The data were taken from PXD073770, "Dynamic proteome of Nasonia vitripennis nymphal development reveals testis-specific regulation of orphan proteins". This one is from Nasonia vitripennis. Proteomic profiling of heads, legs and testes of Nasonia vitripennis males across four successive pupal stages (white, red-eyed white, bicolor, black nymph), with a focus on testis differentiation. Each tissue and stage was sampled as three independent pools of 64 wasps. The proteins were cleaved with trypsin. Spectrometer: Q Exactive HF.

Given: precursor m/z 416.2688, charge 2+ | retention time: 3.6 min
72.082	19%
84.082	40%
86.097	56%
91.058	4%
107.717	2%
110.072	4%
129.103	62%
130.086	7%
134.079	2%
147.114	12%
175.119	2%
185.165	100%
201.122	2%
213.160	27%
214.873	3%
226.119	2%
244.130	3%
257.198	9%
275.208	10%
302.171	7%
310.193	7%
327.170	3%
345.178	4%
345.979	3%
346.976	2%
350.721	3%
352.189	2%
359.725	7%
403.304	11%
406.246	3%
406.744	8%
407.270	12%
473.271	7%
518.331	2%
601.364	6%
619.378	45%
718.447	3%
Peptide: LVTDKKK (confidence 0.99)
Modified residues: none
Precursor mass error: +0.6 ppm
Intensity explained: 88%
Neutral mass: 830.523 Da
Order taken from the database: none
Peak assignments: 185.165: a2 | 129.103: y1-18 | 86.097: Imm-L/I | 619.378: y5 | 84.082: Imm-K-17 | 213.160: b2 | 72.082: Imm-V | 147.114: y1 | 403.304: y3 | 275.208: y2 | 257.198: y2-18 | 130.086: y1-17 | 359.725: y6^2 | 310.193: y5^2 | 473.271: internal-TDKK | 601.364: y5-18 | 345.178: internal-TDK | 350.721: y6-18^2 | 244.130: internal-DK | 718.447: y6 | 201.122: internal-VT | 518.331: y4